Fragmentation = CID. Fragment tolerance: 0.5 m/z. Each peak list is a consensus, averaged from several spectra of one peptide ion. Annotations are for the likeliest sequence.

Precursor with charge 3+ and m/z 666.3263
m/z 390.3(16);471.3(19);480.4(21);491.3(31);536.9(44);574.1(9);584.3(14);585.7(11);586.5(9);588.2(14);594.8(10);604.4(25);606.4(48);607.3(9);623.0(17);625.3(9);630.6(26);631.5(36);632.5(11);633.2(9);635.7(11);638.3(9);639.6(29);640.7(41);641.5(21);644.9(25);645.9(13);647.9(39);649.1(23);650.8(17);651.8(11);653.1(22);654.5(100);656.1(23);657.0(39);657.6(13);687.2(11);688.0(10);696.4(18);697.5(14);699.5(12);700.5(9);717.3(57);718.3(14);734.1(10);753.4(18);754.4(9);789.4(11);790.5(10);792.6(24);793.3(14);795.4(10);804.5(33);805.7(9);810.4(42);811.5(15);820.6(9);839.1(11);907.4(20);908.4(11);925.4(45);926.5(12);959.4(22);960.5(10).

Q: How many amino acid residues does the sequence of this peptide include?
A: The peptide is 17 residues long.

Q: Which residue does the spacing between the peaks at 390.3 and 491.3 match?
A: They sit 101.0 apart, and that matches threonine (T) (residue mass 101.0).

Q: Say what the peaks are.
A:
ion	m/z
y3	390.3
b8(2+)	480.4
y4	491.3
b9(2+)	536.9
b5	604.4
y5	606.4
y5 M+1	607.3
b11(2+)	623.0
y11(2+)	640.7
b12(2+)	696.4
b6	717.3
b6 M+1	718.3
y6	753.4
y6 M+1	754.4
b14(2+)	804.5
y7	810.4
y7 M+1	811.5
y8	925.4
y8 M+1	926.5
b8	959.4
b8 M+1	960.5

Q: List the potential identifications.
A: TM[Oxidation]LELLNQLDGFDTSQR, 0.99

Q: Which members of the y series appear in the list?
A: y3, y4, y5, y6, y7, y8 and y11.

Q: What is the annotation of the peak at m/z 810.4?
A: What appears at m/z 810.4 is y7, namely the last 7 residues (GFDTSQR), charge 1+.

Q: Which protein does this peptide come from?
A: 26S proteasome regulatory subunit 4 homolog (mts2, P36612), residues 314 to 330.